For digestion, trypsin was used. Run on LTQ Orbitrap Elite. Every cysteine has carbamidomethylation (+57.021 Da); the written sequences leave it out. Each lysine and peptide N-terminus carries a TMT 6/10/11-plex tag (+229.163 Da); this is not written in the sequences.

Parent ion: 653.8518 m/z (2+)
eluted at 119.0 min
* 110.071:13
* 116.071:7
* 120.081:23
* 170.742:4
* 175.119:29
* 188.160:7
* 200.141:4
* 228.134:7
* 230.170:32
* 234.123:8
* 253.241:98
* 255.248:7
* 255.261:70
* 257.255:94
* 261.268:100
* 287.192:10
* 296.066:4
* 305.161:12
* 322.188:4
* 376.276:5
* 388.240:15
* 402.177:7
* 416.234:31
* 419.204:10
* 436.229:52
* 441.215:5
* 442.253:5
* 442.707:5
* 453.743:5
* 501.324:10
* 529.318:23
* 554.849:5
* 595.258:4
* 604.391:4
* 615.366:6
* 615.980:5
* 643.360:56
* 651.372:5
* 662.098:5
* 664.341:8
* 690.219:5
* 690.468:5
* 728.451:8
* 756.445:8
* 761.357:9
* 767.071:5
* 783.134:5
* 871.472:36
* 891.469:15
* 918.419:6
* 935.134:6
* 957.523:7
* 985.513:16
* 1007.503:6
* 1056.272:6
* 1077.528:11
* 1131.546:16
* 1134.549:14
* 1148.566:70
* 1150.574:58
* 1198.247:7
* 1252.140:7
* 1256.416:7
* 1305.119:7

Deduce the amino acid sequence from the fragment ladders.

For the precursor at m/z 653.8518 in charge state 2+, the neutral mass is 1305.689 Da.

y ladder from the C-terminus, baseline water + proton = 19.018:
y1 175.119: +156.101 = R
y2 322.188: +147.069 = F
y3 436.229: +114.041 = N
y5 664.341: +228.112 = possibly D + L/I, or E + V, or M + P (order not shown)
y7 891.469: +227.128 = possibly A + R, or L/I + N, or Q + V (order not shown)
Mass difference, last y ion to MH+: 415.23 = possibly W, or A + D, or E + G, after taking off the terminal +229.16 (order not shown)

b ladder as read from the N-terminus, with a proton (1.007) as the base:
b1 287.192: +286.185 = G with the terminal +229.16
b2 416.234: +129.042 = E
b3 529.318: +113.084 = L/I
b4 643.360: +114.042 = N
b5 756.445: +113.085 = L/I
b6 871.472: +115.027 = D
b7 985.513: +114.041 = N
From the last b ion to the whole peptide (MH+ - H2O): 303.17 = possibly F + R (order not shown)

The peptide assignment is GEINLDNFR, for which the calculated mass is 1305.688 Da. The mass differences alone cannot distinguish L from I.

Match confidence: firm, 99%
Identified fragments:
y1 175.119
y2 322.188
y3 436.229
y5 664.341
y7 891.469
b1 287.192
b2 416.234
b3 529.318
b4 643.360
b5 756.445
b6 871.472
b7 985.513
y2-NH3 305.161
y3-NH3 419.204
y6-NH3 761.357
a2 388.240
a3 501.324
a4 615.366
a5 728.451
a7 957.523
F immonium 120.081
intact tag 230.170